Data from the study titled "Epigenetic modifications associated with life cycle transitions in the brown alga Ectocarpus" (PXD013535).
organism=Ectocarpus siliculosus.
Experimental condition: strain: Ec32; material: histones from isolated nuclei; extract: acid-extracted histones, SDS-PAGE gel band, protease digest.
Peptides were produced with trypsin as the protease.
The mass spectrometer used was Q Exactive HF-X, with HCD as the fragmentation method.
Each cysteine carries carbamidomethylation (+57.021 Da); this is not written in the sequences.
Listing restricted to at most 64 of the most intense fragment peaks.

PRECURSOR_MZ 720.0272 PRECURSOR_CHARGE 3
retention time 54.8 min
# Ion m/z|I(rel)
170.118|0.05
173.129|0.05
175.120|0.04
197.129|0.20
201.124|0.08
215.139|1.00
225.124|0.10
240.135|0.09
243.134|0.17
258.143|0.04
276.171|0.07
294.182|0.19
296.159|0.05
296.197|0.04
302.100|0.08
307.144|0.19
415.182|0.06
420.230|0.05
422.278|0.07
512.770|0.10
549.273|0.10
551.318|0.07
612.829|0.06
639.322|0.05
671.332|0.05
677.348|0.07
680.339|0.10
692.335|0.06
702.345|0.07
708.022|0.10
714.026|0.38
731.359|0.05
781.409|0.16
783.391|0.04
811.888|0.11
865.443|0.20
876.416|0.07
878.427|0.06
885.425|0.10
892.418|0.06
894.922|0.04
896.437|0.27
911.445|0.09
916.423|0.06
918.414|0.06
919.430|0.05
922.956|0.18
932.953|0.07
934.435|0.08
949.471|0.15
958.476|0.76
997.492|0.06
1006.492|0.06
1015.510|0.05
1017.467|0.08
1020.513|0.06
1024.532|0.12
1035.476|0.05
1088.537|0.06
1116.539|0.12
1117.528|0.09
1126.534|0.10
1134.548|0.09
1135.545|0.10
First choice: EIADSFRDTVKDTEEKFK
Confidence: 0.99
Elemental formula: C94H148N24O34 | Monoisotopic mass: 2157.0590 Da | Share of listed intensity explained: 70% | Protein match: Uncharacterized protein (Esi_0209_0036, D7FQW4) | Protein positions: 67-84 | Order taken from the database: E1-I2, S5-D8, T13-E14
Fragment annotation: 173.129 = internal TV-CO | 201.124 = internal TV | 215.139 = a2+ | 225.124 = b2-H2O+ | 240.135 = internal EK-H2O | 243.134 = b2+ | 258.143 = internal EK | 276.171 = y2-H2O+ | 294.182 = y2+ | 296.159 = b3-H2O+ | 422.278 = y3+ | 512.770 = y8++ | 551.318 = y4+ | 612.829 = y10++ | 639.322 = y16+++ | 714.026 = precursor-H2O+++ | 781.409 = y6+ | 865.443 = y14++ | 878.427 = y7-H2O+ | 896.437 = y7+ | 916.423 = b8-H2O+ | 922.956 = y15++ | 932.953 = b16++ | 934.435 = b8+ | 949.471 = y16-H2O++ | 958.476 = y16++ | 1006.492 = b17++ | 1017.467 = b9-H2O+ | 1024.532 = y8+ | 1035.476 = b9+ | 1116.539 = b10-H2O+ | 1117.528 = b10-NH3+ | 1134.548 = b10+ | 1135.545 = b10+ isotope